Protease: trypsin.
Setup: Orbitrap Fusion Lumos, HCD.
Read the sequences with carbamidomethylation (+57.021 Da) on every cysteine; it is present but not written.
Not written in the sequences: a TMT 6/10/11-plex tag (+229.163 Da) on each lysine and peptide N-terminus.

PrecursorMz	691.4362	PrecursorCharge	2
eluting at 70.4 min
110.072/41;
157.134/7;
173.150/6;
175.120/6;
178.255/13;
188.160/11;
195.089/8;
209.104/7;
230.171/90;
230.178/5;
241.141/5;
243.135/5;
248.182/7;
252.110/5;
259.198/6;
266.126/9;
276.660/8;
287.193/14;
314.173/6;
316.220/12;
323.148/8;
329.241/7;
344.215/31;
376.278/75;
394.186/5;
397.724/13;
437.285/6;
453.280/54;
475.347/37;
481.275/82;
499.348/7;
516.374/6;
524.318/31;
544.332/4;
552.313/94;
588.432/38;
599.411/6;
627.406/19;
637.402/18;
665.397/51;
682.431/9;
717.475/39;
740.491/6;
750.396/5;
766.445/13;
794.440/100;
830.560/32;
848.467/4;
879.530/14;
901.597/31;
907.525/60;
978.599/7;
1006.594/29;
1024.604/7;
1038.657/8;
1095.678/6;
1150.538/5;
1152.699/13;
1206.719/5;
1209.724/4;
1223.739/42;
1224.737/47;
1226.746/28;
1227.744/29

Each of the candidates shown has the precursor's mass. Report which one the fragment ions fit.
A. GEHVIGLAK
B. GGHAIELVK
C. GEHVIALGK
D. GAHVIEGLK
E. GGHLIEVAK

It's B: GGHAIELVK.

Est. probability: 99%
Assigned peaks: b6 = 794.440, b4 = 552.313, whole tag = 230.171, b3 = 481.275, y1 = 376.278, b7 = 907.525, a3 = 453.280, b5 = 665.397, H immonium = 110.072, y4 = 717.475, y3 = 588.432, y2 = 475.347, y5 = 830.560, a4 = 524.318, y6 = 901.597, b2 = 344.215, b8 = 1006.594, a5 = 637.402, a7 = 879.530, b1 = 287.193, a6 = 766.445, b6^2 = 397.724, a2 = 316.220, internal GHA = 266.126, precursor-H2O^2 = 682.431, internal GH = 195.089, y7 = 1038.657, b4^2 = 276.660, internal HA = 209.104, a8 = 978.599, y8 = 1095.678, a1 = 259.198, internal AIE = 314.173, internal IE = 243.135